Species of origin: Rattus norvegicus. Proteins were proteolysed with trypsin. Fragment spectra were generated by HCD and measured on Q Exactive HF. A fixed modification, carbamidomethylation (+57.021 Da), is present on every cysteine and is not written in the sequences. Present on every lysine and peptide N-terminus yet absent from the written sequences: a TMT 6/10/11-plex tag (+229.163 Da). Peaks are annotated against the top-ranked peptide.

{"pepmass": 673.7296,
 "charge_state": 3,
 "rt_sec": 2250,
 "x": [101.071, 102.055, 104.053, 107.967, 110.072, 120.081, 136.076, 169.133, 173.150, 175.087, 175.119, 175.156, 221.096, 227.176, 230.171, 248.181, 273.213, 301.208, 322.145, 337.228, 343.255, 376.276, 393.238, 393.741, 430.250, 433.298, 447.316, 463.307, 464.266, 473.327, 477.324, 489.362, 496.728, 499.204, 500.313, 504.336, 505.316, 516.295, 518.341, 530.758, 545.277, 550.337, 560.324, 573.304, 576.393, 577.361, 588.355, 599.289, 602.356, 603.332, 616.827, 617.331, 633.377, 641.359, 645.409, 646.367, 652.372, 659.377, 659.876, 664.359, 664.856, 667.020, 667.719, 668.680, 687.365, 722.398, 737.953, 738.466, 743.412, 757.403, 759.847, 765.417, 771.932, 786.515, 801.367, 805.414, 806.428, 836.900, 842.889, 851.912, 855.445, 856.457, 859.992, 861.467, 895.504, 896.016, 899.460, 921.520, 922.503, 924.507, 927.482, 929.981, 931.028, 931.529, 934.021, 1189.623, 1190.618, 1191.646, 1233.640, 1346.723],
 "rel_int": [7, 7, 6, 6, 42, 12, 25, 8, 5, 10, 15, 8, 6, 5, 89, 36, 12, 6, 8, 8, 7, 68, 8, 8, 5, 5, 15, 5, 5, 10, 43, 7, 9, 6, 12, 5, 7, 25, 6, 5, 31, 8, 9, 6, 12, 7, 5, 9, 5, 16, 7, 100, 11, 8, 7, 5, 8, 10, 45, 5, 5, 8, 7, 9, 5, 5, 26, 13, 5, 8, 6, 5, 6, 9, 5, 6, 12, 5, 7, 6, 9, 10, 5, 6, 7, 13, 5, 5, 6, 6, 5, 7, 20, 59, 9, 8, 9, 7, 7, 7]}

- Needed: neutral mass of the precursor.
  2018.167 Da, the result of (m/z minus 1.00728) times 3.

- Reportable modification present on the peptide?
  Yes. To report: oxidation on W6.

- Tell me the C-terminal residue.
  K, that is, lysine.

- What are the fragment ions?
  b6^2+ 617.331
cleaved tag 230.171
y1 376.276
y2 477.324
b3 545.277
y8^2+ 737.953
b5^2+ 516.295
y3 576.393
a1 273.213
y4^2+ 337.228
imm. E 102.055
precursor-H2O^3+ 667.719
b6 1233.640
b1 301.208
b9^2+ 771.932
b2 430.250
b8^2+ 722.398
y10^2+ 859.992

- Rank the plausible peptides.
  AEDKEW[Oxidation]IPVTK
Reliability: 90%

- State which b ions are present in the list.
  b1, b2, b3, b5, b6, b8 and b9.

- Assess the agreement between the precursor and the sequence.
  Expected m/z 673.7292; deviation +0.6 ppm.

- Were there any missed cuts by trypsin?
  1; cleavage was missed after K4.